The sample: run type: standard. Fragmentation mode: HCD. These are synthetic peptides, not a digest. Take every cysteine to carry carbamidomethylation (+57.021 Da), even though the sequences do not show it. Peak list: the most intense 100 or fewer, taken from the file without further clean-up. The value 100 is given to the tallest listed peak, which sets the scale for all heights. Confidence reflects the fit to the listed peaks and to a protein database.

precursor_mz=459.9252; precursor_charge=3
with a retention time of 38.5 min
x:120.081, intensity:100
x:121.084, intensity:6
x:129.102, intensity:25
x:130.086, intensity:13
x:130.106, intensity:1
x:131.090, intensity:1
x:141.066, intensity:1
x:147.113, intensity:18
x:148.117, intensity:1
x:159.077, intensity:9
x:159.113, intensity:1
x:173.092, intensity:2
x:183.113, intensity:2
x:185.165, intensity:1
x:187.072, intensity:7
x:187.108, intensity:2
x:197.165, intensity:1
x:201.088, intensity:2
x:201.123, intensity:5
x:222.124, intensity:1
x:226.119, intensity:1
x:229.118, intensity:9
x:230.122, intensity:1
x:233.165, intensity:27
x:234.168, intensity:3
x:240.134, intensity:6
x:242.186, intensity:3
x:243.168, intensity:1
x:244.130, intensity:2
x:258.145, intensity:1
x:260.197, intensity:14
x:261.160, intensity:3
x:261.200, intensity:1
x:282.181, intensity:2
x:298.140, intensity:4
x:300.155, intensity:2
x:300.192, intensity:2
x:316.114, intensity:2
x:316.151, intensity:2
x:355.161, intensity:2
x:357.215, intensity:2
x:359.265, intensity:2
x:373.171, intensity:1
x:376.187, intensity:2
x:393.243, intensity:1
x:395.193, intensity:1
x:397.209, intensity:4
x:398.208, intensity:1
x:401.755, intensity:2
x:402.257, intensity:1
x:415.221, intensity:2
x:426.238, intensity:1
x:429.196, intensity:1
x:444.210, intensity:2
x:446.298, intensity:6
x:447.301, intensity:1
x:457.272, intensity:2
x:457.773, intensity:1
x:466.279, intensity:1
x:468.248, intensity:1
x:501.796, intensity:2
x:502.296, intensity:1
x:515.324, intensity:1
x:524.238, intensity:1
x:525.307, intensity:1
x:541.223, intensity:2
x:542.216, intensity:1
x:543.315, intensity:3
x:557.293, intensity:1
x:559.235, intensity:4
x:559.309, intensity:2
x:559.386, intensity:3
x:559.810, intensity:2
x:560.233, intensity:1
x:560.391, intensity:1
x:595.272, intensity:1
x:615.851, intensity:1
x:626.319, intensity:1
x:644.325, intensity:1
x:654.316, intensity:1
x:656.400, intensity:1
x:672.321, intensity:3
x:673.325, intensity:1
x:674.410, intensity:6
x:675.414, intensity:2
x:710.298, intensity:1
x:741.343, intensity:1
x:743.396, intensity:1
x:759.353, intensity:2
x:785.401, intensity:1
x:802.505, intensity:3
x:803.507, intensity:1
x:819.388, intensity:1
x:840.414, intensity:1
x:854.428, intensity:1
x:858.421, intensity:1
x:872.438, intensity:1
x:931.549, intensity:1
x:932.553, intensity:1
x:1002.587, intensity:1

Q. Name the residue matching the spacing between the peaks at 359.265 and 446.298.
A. Here the gap is 87.033, a match for serine (S) with its residue mass of 87.032.

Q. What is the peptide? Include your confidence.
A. FLDAEKDISVLK [0.99]

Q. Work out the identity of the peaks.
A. {"120.081": "Imm-F", "121.084": "Imm-F iso1", "129.102": "y1-H2O", "130.086": "y1-NH3", "130.106": "y1-H2O iso1", "131.090": "y1-NH3 iso1", "147.113": "y1", "148.117": "y1 iso1", "159.077": "int(DA-CO)", "159.113": "int(SV-CO)", "173.092": "int(AE-CO)", "183.113": "int(IS-H2O)", "187.072": "int(DA)", "187.108": "int(SV)", "201.088": "int(AE)", "201.123": "int(IS)", "229.118": "int(LD)", "230.122": "int(LD) iso1", "233.165": "a2", "234.168": "a2 iso1", "240.134": "int(EK-H2O)", "242.186": "y2-H2O", "243.168": "y2-NH3", "244.130": "int(KD)", "258.145": "int(EK)", "260.197": "y2", "261.160": "b2", "261.200": "y2 iso1", "282.181": "int(ISV-H2O)", "298.140": "int(DIS-H2O)", "300.155": "int(LDA)", "300.192": "int(ISV)", "316.114": "int(DAE)", "316.151": "int(DIS)", "355.161": "int(EKD-H2O)", "357.215": "int(KDI)", "359.265": "y3", "373.171": "int(EKD)", "376.187": "b3", "393.243": "y7-NH3^2", "401.755": "y7^2", "402.257": "y7^2 iso1", "415.221": "int(DISV)", "429.196": "int(LDAE)", "444.210": "int(DAEK)", "446.298": "y4", "447.301": "y4 iso1", "457.272": "y8-H2O^2", "457.773": "y8-H2O^2 iso1", "466.279": "y8^2", "501.796": "y9^2", "502.296": "y9^2 iso1", "559.309": "y10^2", "559.386": "y5", "559.810": "y10^2 iso1", "560.391": "y5 iso1", "615.851": "y11^2", "656.400": "y6-H2O", "674.410": "y6", "675.414": "y6 iso1", "802.505": "y7", "803.507": "y7 iso1", "819.388": "b7", "931.549": "y8", "932.553": "y8 iso1", "1002.587": "y9"}

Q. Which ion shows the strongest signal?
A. Peak at m/z 120.081, assigned Imm-F: the immonium ion of phenylalanine.

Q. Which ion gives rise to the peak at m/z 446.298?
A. The identity of the m/z 446.298 peak is y4: the last 4 residues (SVLK), charge 1+.

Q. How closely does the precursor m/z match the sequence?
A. The calculated m/z comes out at 459.9257, for an error of -1.0 ppm.

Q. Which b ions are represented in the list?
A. b2, b3 and b7.